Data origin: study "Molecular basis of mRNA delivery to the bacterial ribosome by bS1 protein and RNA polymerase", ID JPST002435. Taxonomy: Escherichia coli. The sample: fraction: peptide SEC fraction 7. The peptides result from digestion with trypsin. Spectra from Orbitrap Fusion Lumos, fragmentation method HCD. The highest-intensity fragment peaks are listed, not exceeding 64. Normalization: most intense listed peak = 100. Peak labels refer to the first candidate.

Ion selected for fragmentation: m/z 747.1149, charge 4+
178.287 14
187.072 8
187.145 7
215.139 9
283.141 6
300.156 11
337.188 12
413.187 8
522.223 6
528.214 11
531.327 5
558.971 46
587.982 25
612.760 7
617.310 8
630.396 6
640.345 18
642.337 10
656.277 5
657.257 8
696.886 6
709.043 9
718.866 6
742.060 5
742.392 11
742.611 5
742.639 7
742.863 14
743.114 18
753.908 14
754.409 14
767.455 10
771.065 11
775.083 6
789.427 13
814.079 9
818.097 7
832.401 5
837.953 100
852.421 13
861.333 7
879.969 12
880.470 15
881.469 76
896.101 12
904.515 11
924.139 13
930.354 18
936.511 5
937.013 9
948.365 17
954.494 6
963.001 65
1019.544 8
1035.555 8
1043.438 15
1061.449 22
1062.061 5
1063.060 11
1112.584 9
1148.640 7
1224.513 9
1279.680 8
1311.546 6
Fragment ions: y5 = 531.327, y6 = 630.396, y7 = 767.455, y8 = 904.515, y9 = 1035.555, y10 = 1148.640, y11 = 1279.680, y11^2+ = 640.345, y12^2+ = 696.886, y13^2+ = 753.908, y14^2+ = 789.427, y15^2+ = 837.953, y15^3+ = 558.971, y16^2+ = 881.469, y16^3+ = 587.982, y17^2+ = 963.001, y17^3+ = 642.337, y18^2+ = 1019.544, y19^2+ = 1063.060, y19^3+ = 709.043, y21^3+ = 771.065, y22^3+ = 814.079, y23^3+ = 852.421, y24^3+ = 896.101, b2 = 187.072, b3 = 300.156, b8 = 861.333, b9 = 948.365, b10 = 1061.449, b11 = 1224.513, b12 = 1311.546, y17-17^2+ = 954.494, b4-18 = 413.187, b5-18 = 528.214, b6-18 = 657.257, b9-18 = 930.354, b10-18 = 1043.438, prec-18^4+ = 742.611, prec-17^4+ = 742.863, PAN internal = 283.141, prec-17^4+ iso1 = 743.114, y13^2+ iso1 = 754.409
Best candidate: EGIMDEGESLYSPANIMLMHHVTAALR (prob. 99%)
Modifications: none | Theoretical neutral mass: 2984.4194 Da | Precursor mass error: +3.7 ppm | Bonds covered: 20 of 26 | Protein: Protein translocase subunit SecA (secA, Q8X996) | Protein's organism: Escherichia coli | Precursor neutral mass: 2984.430 Da | Residues the ladder does not order: E1-G2, G7-E8, T23-R27